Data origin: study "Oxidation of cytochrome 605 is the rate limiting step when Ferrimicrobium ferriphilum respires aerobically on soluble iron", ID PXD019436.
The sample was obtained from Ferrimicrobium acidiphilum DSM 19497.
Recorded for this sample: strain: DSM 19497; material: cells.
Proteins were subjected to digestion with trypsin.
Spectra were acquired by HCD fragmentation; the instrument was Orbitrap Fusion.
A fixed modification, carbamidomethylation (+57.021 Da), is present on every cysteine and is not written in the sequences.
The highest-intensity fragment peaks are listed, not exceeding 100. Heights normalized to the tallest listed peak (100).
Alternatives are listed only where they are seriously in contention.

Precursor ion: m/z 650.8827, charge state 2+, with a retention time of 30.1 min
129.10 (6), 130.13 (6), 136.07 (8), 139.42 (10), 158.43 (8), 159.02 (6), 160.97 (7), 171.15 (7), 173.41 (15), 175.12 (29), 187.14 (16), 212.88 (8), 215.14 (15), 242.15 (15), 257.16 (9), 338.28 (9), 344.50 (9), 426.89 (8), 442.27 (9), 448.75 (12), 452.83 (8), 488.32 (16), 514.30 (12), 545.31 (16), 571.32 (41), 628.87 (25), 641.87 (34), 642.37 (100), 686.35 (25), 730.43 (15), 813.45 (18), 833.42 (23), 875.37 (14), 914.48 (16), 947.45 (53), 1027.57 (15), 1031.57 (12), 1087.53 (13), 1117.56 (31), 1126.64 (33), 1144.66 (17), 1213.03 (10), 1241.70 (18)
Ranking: {"RLTAELETLVR": "99%"}
Mods: none; Taxon: Ferrimicrobium acidiphilum; Observed mass: 1299.751 Da; Residues the ladder does not order: T3-E5, L6-E7
Labelled peaks:
y1	175.12
int LT-CO	187.14
int LT	215.14
y2-NH3	257.16
b8-H2O++	448.75
y4	488.32
b9++	514.30
b5	571.32
precursor-H2O++	641.87
precursor-NH3++	642.37
y6	730.43
b7	813.45
b8	914.48
b9	1027.57
y9	1031.57
b10	1126.64
y10	1144.66